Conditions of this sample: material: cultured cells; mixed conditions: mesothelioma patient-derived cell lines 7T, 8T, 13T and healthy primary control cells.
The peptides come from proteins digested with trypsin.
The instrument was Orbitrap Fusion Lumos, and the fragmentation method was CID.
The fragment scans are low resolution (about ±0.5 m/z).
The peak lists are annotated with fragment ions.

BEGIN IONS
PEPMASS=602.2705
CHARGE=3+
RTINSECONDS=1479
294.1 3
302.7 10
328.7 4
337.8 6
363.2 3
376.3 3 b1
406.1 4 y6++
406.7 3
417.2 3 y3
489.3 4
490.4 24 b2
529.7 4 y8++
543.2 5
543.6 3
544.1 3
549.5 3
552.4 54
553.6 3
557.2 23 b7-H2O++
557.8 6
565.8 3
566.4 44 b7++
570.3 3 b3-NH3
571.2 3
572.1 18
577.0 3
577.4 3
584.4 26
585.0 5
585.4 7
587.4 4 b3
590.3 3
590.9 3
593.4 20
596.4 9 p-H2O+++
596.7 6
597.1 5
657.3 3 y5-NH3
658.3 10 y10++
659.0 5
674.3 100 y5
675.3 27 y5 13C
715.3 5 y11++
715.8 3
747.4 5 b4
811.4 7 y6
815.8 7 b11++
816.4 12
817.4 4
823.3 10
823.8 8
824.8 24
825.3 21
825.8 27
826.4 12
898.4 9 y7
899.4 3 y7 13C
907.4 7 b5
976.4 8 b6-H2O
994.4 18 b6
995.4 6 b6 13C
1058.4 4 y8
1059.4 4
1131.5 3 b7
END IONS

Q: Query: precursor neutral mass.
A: 1803.790 Da [(m/z − 1.00728) × 3].

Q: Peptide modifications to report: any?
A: Yes; a TMTpro tag on the N-terminus, carbamidomethylation on C4, carbamidomethylation on C5 and carbamidomethylation on C9.

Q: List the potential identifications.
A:
- (+304.21)-ANPC(+57.02)C(+57.02)SHPC(+57.02)QNR, probability 0.99

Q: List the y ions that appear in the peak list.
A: y3, y5, y6, y7, y8, y10 and y11.